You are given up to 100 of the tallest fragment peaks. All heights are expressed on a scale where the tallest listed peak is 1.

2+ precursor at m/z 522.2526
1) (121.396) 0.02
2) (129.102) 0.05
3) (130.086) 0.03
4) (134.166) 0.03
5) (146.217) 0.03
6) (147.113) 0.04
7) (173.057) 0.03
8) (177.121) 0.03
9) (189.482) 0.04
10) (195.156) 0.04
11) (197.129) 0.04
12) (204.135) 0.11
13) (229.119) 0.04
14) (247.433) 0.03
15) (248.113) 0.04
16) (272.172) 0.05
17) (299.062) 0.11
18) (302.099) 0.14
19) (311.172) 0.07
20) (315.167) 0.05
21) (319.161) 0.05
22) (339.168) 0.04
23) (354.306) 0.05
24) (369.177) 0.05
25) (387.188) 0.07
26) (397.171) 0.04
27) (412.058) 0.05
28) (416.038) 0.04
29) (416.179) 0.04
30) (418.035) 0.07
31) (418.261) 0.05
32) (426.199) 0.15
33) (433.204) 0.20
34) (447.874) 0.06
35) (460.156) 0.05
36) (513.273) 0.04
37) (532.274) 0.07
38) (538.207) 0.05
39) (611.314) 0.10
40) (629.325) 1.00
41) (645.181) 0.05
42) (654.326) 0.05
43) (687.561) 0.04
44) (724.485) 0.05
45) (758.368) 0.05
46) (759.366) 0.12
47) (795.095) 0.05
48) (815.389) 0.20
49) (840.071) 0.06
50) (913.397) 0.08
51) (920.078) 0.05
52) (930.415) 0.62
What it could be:
1. LDGEPVNDGK, secure, 99%
Modified residues: none
Precursor mass error: -2.4 ppm
Explained intensity: 66%
Bonds covered: 9 of 9
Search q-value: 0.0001
Residues the ladder does not order: none
Fragment annotation: 129.102 -> y1-H2O, 130.086 -> y1-NH3, 147.113 -> y1, 173.057 -> int(DG), 197.129 -> int(PV), 204.135 -> y2, 229.119 -> b2, 302.099 -> int(DGE), 311.172 -> int(PVN), 315.167 -> y6^2, 319.161 -> y3, 397.171 -> b4-H2O, 416.179 -> y4-NH3, 426.199 -> int(PVND), 433.204 -> y4, 532.274 -> y5, 629.325 -> y6, 758.368 -> y7, 815.389 -> y8, 913.397 -> y9-NH3, 930.415 -> y9

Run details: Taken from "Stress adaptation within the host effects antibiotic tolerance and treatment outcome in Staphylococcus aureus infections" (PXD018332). The sample was obtained from Staphylococcus aureus. Sample conditions: extract: insoluble protein fraction, trypsin digest. Digestion of the proteins employed trypsin. Analysis was carried out on Q Exactive.